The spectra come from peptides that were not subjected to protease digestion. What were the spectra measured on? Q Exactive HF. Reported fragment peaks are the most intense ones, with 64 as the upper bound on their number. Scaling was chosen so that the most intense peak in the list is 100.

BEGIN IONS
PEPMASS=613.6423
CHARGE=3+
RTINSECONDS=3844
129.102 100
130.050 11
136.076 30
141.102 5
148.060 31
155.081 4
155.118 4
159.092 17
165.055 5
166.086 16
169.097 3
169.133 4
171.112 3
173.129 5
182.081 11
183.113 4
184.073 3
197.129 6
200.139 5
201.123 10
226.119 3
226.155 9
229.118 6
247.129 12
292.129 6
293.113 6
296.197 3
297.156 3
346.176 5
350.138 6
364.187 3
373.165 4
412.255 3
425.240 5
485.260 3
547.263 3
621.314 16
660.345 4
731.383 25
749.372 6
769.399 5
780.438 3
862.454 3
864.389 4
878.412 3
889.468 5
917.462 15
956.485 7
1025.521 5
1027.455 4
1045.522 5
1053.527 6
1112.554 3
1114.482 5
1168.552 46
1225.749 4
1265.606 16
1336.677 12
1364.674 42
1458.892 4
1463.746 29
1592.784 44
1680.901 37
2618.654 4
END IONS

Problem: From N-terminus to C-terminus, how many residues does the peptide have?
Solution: 15 residues in total.

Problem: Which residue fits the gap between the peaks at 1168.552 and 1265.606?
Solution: The two peaks differ by 97.054; this matches proline (P), residue mass 97.053.

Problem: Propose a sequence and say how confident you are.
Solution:
1. TPWLRDFHDPVVEVE | near certain

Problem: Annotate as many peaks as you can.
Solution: y1-H2O+ at 130.050, y1+ at 148.060, W immonium at 159.092, a2+ at 171.112, y2-H2O+ at 229.118, y2+ at 247.129, int. PVV at 296.197, int. PVVE at 425.240, b6+ at 769.399, b8+ at 1053.527, b9+ at 1168.552, b10+ at 1265.606, a11+ at 1336.677, b11+ at 1364.674, b12+ at 1463.746, b13+ at 1592.784
Further peaks fit a co-eluting peptide: RQFDLAWQY (2+, m/z 613.80): y1+ at 182.081, b4+ at 547.263, b5+ at 660.345, b6+ at 731.383, b7+ at 917.462, b8+ at 1045.522